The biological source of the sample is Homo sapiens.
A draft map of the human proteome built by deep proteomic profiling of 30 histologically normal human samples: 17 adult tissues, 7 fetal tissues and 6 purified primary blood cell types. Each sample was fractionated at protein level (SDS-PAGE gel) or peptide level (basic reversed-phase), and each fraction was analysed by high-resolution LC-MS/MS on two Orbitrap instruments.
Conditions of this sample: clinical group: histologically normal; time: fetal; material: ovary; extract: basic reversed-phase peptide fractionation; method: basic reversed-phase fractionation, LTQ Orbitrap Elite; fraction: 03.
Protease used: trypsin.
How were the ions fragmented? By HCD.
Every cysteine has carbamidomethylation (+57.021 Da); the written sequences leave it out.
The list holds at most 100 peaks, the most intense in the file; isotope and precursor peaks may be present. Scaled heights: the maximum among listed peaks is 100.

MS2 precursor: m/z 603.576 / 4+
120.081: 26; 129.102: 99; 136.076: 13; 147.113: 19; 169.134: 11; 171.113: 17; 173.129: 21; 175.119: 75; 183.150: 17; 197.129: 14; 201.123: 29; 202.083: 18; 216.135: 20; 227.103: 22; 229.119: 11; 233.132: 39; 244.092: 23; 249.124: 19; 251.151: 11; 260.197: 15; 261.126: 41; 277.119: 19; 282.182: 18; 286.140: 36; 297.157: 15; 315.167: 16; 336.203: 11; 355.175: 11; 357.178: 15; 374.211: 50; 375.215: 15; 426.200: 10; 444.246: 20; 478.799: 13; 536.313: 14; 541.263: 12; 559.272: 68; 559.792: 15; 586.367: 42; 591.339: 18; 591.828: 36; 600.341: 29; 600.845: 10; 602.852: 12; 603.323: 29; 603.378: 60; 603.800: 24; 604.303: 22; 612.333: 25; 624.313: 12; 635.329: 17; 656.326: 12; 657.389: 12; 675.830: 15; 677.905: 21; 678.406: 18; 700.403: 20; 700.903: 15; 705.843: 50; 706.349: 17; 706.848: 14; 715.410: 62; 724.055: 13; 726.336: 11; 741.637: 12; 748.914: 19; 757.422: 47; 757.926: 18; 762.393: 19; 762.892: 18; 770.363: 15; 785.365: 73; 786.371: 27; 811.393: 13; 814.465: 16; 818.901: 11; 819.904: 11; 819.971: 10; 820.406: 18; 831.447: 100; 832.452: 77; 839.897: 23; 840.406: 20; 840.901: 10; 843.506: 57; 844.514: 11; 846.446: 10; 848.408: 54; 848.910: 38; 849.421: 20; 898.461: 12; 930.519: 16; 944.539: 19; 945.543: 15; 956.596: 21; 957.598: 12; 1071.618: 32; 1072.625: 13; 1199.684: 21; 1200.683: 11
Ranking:
1. SKVEDPEINSIQDIKEGQLLR (prob. 0.99)
Modifications: none; Formula: C103H175N29O37; Share of listed intensity explained: 36%; Cleavages seen: 14 of 20; Protein's organism: Homo sapiens; Observed mass: 2410.275 Da
Peak identities: 175.119 [y1], 586.367 [y5], 715.410 [y6], 843.506 [y7], 956.596 [y8], 478.799 [y8²⁺], 1071.618 [y9], 536.313 [y9²⁺], 1199.684 [y10], 600.341 [y10²⁺], 700.403 [y12²⁺], 757.422 [y13²⁺], 216.135 [b2], 444.246 [b4], 559.272 [b5], 656.326 [b6], 785.365 [b7], 898.461 [b8], 591.339 [y10-H2O²⁺], 591.828 [y10-NH3²⁺], 748.914 [y13-NH3²⁺], 541.263 [b5-H2O], 297.157 [int INS-H2O], 315.167 [int INS], 357.178 [int EIN], 600.845 [y10²⁺ isotope], 700.903 [y12²⁺ isotope], 757.926 [y13²⁺ isotope], 786.371 [b7 isotope], 844.514 [y7 isotope], 957.598 [y8 isotope], 1072.625 [y9 isotope], 1200.683 [y10 isotope]